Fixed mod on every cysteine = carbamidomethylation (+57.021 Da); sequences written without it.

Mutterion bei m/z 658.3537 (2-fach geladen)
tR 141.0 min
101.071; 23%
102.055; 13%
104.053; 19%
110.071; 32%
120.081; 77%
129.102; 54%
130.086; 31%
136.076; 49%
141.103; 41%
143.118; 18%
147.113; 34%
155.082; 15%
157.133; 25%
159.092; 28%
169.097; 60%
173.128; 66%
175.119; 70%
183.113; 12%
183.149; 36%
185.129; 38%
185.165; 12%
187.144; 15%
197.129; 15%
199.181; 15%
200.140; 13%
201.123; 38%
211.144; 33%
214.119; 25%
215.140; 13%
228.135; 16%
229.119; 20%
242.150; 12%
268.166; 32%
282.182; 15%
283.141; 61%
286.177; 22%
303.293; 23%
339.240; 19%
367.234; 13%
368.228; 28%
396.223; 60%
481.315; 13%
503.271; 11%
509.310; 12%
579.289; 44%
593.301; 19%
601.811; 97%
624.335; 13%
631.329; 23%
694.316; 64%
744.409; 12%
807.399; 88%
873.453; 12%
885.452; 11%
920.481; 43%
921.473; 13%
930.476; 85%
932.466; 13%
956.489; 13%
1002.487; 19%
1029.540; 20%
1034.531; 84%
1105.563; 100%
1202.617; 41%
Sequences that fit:
- IPANLLDQFER 99%
Modifications: none | Elemental formula: C59H94N16O18 | Monoisotopic mass: 1314.6932 Da | Matched intensity: 59% | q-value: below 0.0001 | Organism: Homo sapiens | Precursor neutral mass: 1314.693 Da | Order taken from the database: Q8-E10
Fragment assignments:
101.071; 23% Imm-Q
102.055; 13% Imm-E
104.053; 19% n/a
110.071; 32% n/a
120.081; 77% Imm-F
129.102; 54% n/a
130.086; 31% n/a
136.076; 49% n/a
141.103; 41% internal PA-CO
143.118; 18% n/a
147.113; 34% n/a
155.082; 15% n/a
157.133; 25% n/a
159.092; 28% n/a
169.097; 60% internal PA
173.128; 66% n/a
175.119; 70% y1
183.113; 12% n/a
183.149; 36% a2
185.129; 38% n/a
185.165; 12% n/a
187.144; 15% n/a
197.129; 15% n/a
199.181; 15% n/a
200.140; 13% internal NL-CO
201.123; 38% internal LD-CO
211.144; 33% b2
214.119; 25% n/a
215.140; 13% n/a
228.135; 16% internal NL
229.119; 20% internal LD
242.150; 12% n/a
268.166; 32% n/a
282.182; 15% b3
283.141; 61% internal PAN
286.177; 22% n/a
303.293; 23% n/a
339.240; 19% n/a
367.234; 13% n/a
368.228; 28% a4
396.223; 60% b4
481.315; 13% a5
503.271; 11% n/a
509.310; 12% b5
579.289; 44% y4
593.301; 19% y10-NH3²⁺
601.811; 97% y10²⁺
624.335; 13% internal PANLLD
631.329; 23% n/a
694.316; 64% y5
744.409; 12% n/a
807.399; 88% y6
873.453; 12% n/a
885.452; 11% n/a
920.481; 43% y7
921.473; 13% n/a
930.476; 85% n/a
932.466; 13% n/a
956.489; 13% n/a
1002.487; 19% n/a
1029.540; 20% n/a
1034.531; 84% y8
1105.563; 100% y9
1202.617; 41% y10

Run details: The sample comes from Homo sapiens. The protein sample was treated with trypsin for digestion. Acquisition: HCD on Q Exactive HF.